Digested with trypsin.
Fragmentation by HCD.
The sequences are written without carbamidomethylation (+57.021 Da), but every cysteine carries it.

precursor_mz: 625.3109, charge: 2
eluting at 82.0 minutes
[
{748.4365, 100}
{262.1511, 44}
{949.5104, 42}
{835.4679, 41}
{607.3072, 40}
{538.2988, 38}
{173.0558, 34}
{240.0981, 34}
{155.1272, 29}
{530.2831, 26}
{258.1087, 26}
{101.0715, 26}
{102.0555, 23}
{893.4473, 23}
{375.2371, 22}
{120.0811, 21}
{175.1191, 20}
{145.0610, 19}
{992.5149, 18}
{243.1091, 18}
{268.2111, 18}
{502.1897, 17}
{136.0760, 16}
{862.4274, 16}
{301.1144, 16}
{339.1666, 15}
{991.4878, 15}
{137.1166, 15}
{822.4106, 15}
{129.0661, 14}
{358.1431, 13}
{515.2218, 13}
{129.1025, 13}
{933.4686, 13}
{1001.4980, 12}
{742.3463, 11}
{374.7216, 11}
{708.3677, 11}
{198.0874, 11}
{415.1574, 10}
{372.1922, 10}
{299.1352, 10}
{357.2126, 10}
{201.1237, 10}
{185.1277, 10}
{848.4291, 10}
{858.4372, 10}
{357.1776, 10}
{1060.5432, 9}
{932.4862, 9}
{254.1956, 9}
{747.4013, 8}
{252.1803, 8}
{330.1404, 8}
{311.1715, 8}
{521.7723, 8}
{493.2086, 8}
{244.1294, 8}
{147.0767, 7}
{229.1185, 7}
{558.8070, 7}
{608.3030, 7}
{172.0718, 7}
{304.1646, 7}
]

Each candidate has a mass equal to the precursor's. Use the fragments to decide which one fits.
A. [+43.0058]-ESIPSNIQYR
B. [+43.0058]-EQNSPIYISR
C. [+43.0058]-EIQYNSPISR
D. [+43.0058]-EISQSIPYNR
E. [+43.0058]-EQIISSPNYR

B: [+43.0058]-EQNSPIYISR. b and y ions matched to peaks: 2 for A, 12 for B, 4 for C, 2 for D and 4 for E.

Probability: 0.99
Annotated peaks:
* 175.1191 = y1
* 262.1511 = y2
* 375.2371 = y3
* 538.2988 = y4
* 748.4365 = y6
* 374.7216 = y6²⁺
* 835.4679 = y7
* 949.5104 = y8
* 173.0558 = b1
* 301.1144 = b2
* 415.1574 = b3
* 502.1897 = b4
* 932.4862 = y8-NH3
* 1060.5432 = y9-NH3
* 530.2831 = y9-H2O²⁺
* 145.0610 = a1
* 201.1237 = internal IS
* 243.1091 = internal QN
* 299.1352 = internal NSP
* 330.1404 = internal QNS
* 101.0715 = imm Q
* 102.0555 = imm E
* 136.0760 = imm Y